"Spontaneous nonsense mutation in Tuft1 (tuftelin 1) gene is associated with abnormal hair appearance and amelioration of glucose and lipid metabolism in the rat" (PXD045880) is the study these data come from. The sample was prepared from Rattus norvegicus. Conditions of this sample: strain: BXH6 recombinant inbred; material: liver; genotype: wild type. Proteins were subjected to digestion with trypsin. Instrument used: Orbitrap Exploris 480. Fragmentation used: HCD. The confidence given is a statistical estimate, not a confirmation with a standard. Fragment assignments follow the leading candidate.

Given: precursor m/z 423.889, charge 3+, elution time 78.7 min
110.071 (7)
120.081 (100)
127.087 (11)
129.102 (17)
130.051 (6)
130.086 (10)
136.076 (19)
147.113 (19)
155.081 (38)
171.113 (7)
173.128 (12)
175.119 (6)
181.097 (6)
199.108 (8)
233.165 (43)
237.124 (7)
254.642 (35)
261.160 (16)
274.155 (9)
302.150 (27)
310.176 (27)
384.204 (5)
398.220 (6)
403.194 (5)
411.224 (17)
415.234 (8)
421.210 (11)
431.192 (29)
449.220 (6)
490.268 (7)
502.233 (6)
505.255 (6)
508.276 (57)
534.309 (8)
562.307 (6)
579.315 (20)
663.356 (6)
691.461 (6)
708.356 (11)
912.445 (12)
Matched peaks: imm. F at 120.081, internal PG-CO at 127.087, y_1-H2O at 129.102, y_1-NH3 at 130.086, imm. Y at 136.076, y_1 at 147.113, internal PG at 155.081, internal PT-CO at 171.113, internal PT-H2O at 181.097, internal PT at 199.108, a_2 at 233.165, y_4^2 at 254.642, b_2 at 261.160, internal PGF at 302.150, y_2 at 310.176, y_3 at 411.224, b_4 at 415.234, internal PGFE at 431.192, y_4-H2O at 490.268, internal PGFEA at 502.233, y_9^2 at 505.255, y_4 at 508.276, a_5 at 534.309, b_5 at 562.307, y_5 at 579.315, y_6 at 708.356, y_8 at 912.445
Suggested sequence: FLPGFEAPTYK
ID confidence: 99%
PTMs: none | Share of listed intensity explained: 86% | Protein: 4-hydroxyphenylpyruvate dioxygenase (Hpd, P32755) | Stretches of unproven order: F1-L2